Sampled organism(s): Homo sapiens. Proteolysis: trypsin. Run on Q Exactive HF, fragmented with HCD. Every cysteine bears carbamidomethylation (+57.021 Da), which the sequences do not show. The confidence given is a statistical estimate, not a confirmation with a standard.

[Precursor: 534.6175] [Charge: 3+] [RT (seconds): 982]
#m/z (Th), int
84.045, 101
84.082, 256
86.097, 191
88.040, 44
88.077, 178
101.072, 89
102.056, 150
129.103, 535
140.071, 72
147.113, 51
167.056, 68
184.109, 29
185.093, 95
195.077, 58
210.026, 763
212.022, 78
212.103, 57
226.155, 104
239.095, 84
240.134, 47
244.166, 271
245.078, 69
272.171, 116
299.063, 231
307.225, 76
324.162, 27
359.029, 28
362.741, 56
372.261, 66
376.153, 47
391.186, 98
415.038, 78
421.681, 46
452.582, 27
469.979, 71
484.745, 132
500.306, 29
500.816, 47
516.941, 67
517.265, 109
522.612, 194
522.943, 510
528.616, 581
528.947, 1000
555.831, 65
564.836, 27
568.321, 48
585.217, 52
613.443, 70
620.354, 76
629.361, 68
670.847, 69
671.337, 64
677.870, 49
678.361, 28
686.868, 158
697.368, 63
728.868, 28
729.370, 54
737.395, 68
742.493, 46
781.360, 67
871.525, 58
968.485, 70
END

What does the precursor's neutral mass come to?
The value is 1600.831 Da, the product of (m/z − 1.00728) and 3.

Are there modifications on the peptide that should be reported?
No, nothing to report.

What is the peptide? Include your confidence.
* QTDEEKEELKKPK, probability 0.99

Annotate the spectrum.
84.045 immonium E-H2O, 84.082 immonium K-NH3, 86.097 immonium L/I, 88.040 immonium D, 101.072 a1, 102.056 immonium E, 129.103 y1-H2O, 147.113 y1, 212.103 b2-H2O, 226.155 y2-H2O, 244.166 y2, 245.078 int(DE), 307.225 y5(2+), 362.741 y6-H2O(2+), 372.261 y3, 421.681 b7-H2O(2+), 528.616 precursor-H2O(3+), 528.947 precursor-NH3(3+), 555.831 y9-H2O(2+), 564.836 y9(2+), 585.217 b5-H2O, 613.443 y5, 620.354 y10-H2O(2+), 629.361 y10(2+), 670.847 b11-H2O(2+), 671.337 b11-NH3(2+), 677.870 y11-H2O(2+), 678.361 y11-NH3(2+), 686.868 y11(2+), 737.395 y12(2+), 742.493 y6, 871.525 y7

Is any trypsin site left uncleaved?
Yes; the enzyme missed 2, after K6 and K10.

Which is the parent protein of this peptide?
Adipocyte enhancer-binding protein 1 (AEBP1, Q8IUX7), residues 331 to 343.

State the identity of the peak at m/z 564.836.
At m/z 564.836 the ion is y9(2+), which denotes the last 9 residues (EKEELKKPK), charge 2+.

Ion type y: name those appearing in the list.
y1, y2, y3, y5, y6, y7, y9, y10, y11 and y12.